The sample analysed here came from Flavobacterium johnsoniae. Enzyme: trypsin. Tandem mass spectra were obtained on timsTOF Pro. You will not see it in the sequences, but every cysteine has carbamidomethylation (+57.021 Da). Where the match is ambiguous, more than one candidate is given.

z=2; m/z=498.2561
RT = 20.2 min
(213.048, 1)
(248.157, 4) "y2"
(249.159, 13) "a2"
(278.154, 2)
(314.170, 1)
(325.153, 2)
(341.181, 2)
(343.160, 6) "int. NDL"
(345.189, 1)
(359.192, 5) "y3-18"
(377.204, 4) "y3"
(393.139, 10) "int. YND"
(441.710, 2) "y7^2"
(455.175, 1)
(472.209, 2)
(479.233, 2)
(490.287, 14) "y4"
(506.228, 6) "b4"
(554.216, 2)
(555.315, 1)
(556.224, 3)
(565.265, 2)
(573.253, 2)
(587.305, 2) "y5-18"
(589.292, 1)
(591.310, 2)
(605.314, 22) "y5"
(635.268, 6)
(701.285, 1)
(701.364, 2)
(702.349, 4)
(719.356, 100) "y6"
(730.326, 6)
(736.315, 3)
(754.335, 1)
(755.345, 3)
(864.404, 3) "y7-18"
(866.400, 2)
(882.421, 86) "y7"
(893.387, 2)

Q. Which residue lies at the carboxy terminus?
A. It is lysine (K).

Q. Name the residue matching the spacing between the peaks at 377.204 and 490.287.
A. A gap of 113.083 fits leucine or isoleucine (L/I), residue mass 113.084.

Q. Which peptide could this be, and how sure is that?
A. IYNDLETK
How sure: 0.99